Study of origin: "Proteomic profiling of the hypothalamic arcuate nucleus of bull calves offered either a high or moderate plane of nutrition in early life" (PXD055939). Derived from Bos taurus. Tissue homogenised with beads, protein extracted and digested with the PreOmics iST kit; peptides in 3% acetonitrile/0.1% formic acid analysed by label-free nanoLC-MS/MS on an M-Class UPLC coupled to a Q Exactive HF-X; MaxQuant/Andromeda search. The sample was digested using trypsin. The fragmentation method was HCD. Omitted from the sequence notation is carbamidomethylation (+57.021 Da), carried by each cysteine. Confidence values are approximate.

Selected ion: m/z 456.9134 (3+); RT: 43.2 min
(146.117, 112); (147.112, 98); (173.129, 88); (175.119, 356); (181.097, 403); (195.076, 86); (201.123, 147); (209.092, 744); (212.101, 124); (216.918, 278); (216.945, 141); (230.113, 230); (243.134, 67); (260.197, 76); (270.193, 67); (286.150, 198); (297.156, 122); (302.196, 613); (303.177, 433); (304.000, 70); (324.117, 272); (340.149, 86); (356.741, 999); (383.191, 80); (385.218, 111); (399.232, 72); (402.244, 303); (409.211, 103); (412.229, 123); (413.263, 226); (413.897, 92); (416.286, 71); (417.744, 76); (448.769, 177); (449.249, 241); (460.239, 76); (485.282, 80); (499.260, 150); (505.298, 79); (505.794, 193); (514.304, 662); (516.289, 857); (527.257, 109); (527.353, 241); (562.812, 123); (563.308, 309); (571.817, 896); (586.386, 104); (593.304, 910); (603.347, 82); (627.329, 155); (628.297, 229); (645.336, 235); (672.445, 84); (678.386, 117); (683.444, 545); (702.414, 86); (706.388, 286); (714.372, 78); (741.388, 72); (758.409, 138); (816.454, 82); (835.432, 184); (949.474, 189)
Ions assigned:
175.12 y1
303.18 y2
402.24 y3
516.29 y4
645.34 y5
758.41 y6
514.30 y8(2+)
571.82 y9(2+)
413.90 y10(3+)
286.15 y2-NH3
385.22 y3-NH3
499.26 y4-NH3
628.30 y5-NH3
741.39 y6-NH3
449.25 y7-NH3(2+)
505.30 y8-H2O(2+)
505.79 y8-NH3(2+)
562.81 y9-H2O(2+)
563.31 y9-NH3(2+)
209.09 b2-H2O
324.12 b3-H2O
593.30 b5-H2O
297.16 b5-H2O(2+)
706.39 b6-H2O
835.43 b7-H2O
949.47 b8-H2O
243.13 int. LE
270.19 int. LR
399.23 int. RLE
Putative IDs:
  EPDLRLENVQR (prob. 0.99)
Modifications: none | Formula: C57H97N19O20 | Calculated mass: 1367.7157 Da | Explained intensity: 58% | Bond coverage: 9 of 10 | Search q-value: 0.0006 | Protein match: Secretogranin-2 (SCG2, P20616) | Residues: 39-49 | Protein's organism: Bos taurus | Stretches of unproven order: L4-R5